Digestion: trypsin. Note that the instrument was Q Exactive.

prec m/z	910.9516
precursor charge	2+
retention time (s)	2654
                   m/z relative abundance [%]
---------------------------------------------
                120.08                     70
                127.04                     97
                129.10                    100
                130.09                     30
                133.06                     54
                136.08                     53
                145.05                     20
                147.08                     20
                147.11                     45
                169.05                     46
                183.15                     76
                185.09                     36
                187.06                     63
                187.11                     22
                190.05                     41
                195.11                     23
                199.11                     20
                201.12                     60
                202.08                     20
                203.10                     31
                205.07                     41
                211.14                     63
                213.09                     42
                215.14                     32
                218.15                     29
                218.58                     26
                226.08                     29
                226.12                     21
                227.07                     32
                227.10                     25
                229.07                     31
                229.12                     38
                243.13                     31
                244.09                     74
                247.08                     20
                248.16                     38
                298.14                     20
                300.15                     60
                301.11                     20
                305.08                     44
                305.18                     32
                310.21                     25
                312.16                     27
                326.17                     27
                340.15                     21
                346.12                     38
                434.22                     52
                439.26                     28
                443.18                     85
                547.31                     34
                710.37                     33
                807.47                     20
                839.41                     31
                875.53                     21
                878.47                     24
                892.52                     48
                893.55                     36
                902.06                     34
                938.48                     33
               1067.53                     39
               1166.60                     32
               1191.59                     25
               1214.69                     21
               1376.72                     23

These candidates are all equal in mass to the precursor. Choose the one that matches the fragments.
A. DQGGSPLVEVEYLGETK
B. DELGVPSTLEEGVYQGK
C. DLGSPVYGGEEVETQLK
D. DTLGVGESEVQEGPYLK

A. Looking at matched b and y ions, we get 12 for A, 1 for B, 2 for C and 1 for D.

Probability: 0.99
Assignments: 147.11 y1; 248.16 y2; 434.22 y4; 547.31 y5; 710.37 y6; 839.41 y7; 938.48 y8; 1067.53 y9; 1166.60 y10; 1376.72 y12; 244.09 b2; 301.11 b3; 129.10 y1-H2O; 130.09 y1-NH3; 226.08 b2-H2O; 227.07 b2-NH3; 202.08 internal GGS; 300.15 internal LGE; 310.21 internal PLV; 439.26 internal PLVE; 136.08 imm(Y)